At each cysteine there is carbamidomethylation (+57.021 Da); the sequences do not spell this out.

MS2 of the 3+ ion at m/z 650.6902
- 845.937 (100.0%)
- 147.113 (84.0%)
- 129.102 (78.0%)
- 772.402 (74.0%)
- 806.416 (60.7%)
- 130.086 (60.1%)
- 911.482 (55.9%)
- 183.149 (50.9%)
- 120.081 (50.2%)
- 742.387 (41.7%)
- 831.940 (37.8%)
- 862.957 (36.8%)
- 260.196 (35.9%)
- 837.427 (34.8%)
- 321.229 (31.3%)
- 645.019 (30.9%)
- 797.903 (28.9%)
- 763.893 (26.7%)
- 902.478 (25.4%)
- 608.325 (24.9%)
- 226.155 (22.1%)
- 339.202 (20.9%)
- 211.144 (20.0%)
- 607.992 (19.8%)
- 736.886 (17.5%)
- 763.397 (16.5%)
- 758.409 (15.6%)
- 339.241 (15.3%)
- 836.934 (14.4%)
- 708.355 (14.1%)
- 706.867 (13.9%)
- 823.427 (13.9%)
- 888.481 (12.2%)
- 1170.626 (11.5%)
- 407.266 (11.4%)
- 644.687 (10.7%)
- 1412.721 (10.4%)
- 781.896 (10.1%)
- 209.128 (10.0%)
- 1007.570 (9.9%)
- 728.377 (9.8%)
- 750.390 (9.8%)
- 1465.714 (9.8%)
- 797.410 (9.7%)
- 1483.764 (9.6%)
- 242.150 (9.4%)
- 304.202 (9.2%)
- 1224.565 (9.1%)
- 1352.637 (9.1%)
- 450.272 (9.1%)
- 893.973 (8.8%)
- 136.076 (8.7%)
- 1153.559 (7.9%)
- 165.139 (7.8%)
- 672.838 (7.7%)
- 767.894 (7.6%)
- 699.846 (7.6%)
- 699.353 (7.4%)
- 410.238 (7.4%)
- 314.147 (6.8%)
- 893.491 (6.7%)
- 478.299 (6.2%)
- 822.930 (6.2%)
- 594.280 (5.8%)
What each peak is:
m/z 147.113: y1
m/z 260.196: y2
m/z 407.266: y3
m/z 478.299: y4
m/z 1007.570: y9
m/z 1170.626: y10
m/z 1412.721: y12
m/z 706.867: y12²⁺
m/z 1483.764: y13
m/z 742.387: y13²⁺
m/z 806.416: y14²⁺
m/z 862.957: y15²⁺
m/z 911.482: y16²⁺
m/z 607.992: y16³⁺
m/z 226.155: b2
m/z 339.241: b3
m/z 736.886: b13²⁺
m/z 772.402: b14²⁺
m/z 845.937: b15²⁺
m/z 902.478: b16²⁺
m/z 129.102: y1-H2O
m/z 130.086: y1-NH3
m/z 797.410: y14-H2O²⁺
m/z 797.903: y14-NH3²⁺
m/z 209.128: b2-NH3
m/z 321.229: b3-H2O
m/z 450.272: b4-NH3
m/z 728.377: b13-NH3²⁺
m/z 763.893: b14-NH3²⁺
m/z 836.934: b15-H2O²⁺
m/z 837.427: b15-NH3²⁺
m/z 893.973: b16-NH3²⁺
m/z 644.687: precursor-H2O³⁺
m/z 645.019: precursor-NH3³⁺
m/z 183.149: PI-CO internal
m/z 211.144: PI internal
m/z 242.150: IQ internal
m/z 314.147: QAN internal
m/z 339.202: PIQ internal
m/z 410.238: PIQA internal
m/z 120.081: imm. F
m/z 136.076: imm. Y
m/z 608.325: y16³⁺+i
Candidate: KPIQANQYNSRATAFIK (confidence 0.99)
Chemical formula: C87H140N26O25; Error: +0.2 ppm; Matched intensity: 84%; Bonds covered: 11 of 16; Neutral mass: 1949.049 Da; Stretches of unproven order: N6-Q7, N9-T13

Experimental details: Experimental condition: run type: standard. Which fragmentation method? HCD. Source: synthetic peptides.